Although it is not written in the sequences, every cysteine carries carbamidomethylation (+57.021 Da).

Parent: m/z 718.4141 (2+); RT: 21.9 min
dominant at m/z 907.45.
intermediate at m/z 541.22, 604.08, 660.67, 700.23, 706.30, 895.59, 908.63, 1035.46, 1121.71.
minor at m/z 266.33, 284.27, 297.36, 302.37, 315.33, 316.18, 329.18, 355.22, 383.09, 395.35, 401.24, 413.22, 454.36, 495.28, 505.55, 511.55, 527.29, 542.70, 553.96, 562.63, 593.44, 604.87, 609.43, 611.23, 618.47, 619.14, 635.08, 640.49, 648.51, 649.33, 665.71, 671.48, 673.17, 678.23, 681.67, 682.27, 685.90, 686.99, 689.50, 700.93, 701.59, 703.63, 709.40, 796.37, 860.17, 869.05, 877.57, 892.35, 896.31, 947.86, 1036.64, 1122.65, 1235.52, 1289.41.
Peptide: AETVKPVAVPEPAK
Confidence: 99%
PTMs: none; Elemental formula: C65H110N16O20; Calculated mass: 1434.8082 Da; Mass error: +3.8 ppm; Share of listed intensity explained: 50%; Backbone bonds with an ion: 7 of 13; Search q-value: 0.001; Protein match: Metal-binding domain-containing protein (TB927.1.750, Q4GZE3); Taxon: Trypanosoma brucei
Peak assignments: b(3)-H2O = 284.27; b(3) = 302.37; y(3) = 315.33; b(4)-H2O = 383.09; b(4) = 401.24; y(9)^2 = 454.36; y(5) = 541.22; b(6)-NH3 = 609.43; y(12)^2 = 618.47; y(6) = 640.49; parent-H2O^2 = 709.40; b(8) = 796.37; b(9)-H2O = 877.57; b(9) = 895.59; y(9) = 907.45; y(9)+i = 908.63; y(10) = 1035.46; y(10)+i = 1036.64; b(11) = 1121.71; b(11)+i = 1122.65

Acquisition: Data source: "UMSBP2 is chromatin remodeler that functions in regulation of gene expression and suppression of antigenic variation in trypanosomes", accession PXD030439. The biological material was derived from Trypanosoma brucei. Recorded for this sample: material: cell lysate; treatment: affinity pull-down with TbUMSBP2 bait; extract: high-salt eluate, SDS-PAGE gel band, tryptic digest. Proteins were subjected to digestion with trypsin. How were the spectra acquired? On LTQ Orbitrap, using CID. Fragment m/z values are accurate only to about 0.5.